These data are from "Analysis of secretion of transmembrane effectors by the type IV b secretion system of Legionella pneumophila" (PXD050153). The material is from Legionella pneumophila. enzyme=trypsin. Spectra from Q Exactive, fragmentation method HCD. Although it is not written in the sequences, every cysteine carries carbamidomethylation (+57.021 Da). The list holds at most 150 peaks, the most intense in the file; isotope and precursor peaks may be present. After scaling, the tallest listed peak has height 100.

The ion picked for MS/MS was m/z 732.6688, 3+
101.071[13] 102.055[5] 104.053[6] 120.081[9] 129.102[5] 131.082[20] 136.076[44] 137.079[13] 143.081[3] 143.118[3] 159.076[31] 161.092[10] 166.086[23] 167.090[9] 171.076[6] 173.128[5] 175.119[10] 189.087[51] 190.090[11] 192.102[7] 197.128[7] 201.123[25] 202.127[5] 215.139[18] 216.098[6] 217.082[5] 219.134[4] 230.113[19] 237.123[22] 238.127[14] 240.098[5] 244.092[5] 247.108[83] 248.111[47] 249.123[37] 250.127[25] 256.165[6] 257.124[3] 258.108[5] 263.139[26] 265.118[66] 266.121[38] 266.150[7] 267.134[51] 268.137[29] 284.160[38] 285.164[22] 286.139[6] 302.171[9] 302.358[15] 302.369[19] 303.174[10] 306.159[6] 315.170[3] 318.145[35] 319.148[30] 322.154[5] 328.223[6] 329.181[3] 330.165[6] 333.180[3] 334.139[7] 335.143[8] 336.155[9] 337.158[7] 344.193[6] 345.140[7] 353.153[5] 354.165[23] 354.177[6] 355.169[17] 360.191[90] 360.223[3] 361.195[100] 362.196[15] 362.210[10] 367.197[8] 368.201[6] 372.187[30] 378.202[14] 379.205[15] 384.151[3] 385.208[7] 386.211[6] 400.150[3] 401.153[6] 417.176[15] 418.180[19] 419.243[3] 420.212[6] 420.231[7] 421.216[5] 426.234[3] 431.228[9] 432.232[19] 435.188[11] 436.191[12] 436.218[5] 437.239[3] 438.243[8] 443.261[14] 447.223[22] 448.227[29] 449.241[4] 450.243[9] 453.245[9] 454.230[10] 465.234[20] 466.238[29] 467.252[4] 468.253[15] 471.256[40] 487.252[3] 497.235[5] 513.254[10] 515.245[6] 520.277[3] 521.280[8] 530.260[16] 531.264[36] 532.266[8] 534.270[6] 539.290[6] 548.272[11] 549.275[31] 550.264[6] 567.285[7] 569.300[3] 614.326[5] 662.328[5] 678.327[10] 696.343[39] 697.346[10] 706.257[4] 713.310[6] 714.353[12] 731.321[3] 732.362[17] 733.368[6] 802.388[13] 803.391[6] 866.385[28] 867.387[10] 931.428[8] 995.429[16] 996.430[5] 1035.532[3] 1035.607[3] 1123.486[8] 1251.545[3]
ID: SAADGLSELTQQEGM[Oxidation]QDIMR (confidence 70%) / SAADGLSELTQQEGMQDIM[Oxidation]R (confidence 20%)
The fragments leave the site open.
Measured neutral mass: 2194.985 Da
Identified fragments under the best match:
- 159.076: b2+
- 866.385: y7+
- 131.082: a2+
- 230.113: b3+
- 995.429: y8+
- 802.388: y7-CH4SO+
- 101.071: imm(Q)
- 175.119: y1+
- 867.387: y7+ iso1
- 931.428: y8-CH4SO+
- 1123.486: y9+
- 345.140: b4+
- 713.310: b8-H2O+
- 306.159: y2+
- 534.270: y4+
- 104.053: imm(M)
- 803.391: y7-CH4SO+ iso1
- 515.245: b6+
- 662.328: y5+
- 102.055: imm(E)
- 996.430: y8+ iso1
- 497.235: b6-H2O+
- 384.151: b5-H2O+
- 419.243: y3+
- 487.252: a6+
- 1251.545: y10+